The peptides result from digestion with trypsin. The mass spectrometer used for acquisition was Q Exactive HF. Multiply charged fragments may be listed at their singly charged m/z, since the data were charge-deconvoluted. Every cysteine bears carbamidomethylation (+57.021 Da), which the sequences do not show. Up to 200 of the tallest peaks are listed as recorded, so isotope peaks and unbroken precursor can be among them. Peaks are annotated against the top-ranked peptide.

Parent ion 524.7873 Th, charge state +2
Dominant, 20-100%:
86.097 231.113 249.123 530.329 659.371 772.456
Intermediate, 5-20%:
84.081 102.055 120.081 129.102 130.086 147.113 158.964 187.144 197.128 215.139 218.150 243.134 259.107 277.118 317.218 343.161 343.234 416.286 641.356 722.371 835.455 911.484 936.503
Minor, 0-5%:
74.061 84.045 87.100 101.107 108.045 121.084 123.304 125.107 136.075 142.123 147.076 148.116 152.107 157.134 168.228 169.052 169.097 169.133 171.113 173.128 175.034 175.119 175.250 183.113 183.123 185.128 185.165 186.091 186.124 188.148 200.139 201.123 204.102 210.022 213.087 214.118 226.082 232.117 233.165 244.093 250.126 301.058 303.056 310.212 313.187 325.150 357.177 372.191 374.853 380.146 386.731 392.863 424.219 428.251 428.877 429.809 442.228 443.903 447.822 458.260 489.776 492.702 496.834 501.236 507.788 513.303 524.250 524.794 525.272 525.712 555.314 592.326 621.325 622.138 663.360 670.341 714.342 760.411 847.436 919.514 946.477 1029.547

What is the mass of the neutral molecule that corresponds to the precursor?
Using (m/z − 1.00728) × 2, the mass is 1047.560 Da.

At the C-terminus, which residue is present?
K = lysine.

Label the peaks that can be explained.
147.113: y1 +K | 218.150: y2 +A | 317.218: y3 +V | 416.286: y4 +V | 530.329: y5 +N | 659.371: y6 +E | 772.456: y7 +L | 386.731: y7++ | 277.118: b2 +EF | 129.102: y1-H2O | 130.086: y1-NH3 | 200.139: y2-H2O | 201.123: y2-NH3 | 513.303: y5-NH3 | 641.356: y6-H2O | 259.107: b2-H2O | 372.191: b3-H2O | 501.236: b4-H2O | 714.342: b6-H2O | 102.055: a1 | 249.123: a2 | 171.113: internal VA | 186.124: internal NV-CO | 214.118: internal NV | 215.139: internal LE-CO | 226.082: internal EN-H2O | 243.134: internal LE | 244.093: internal EN | 313.187: internal NVV | 325.150: internal ENV-H2O | 343.161: internal ENV | 357.177: internal LEN | 442.228: internal ENVV | 84.045: immonium E-H2O | 84.081: immonium K-NH3 | 86.097: immonium L/I | 101.107: immonium K | 120.081: immonium F | 87.100: immonium L/I isotope | 121.084: immonium F isotope | 148.116: y1 isotope | 250.126: a2 isotope

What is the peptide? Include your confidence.
EFLENVVAK (very strong)

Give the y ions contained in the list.
y1, y2, y3, y4, y5, y6 and y7.

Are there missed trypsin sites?
It has none.

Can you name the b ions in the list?
b2.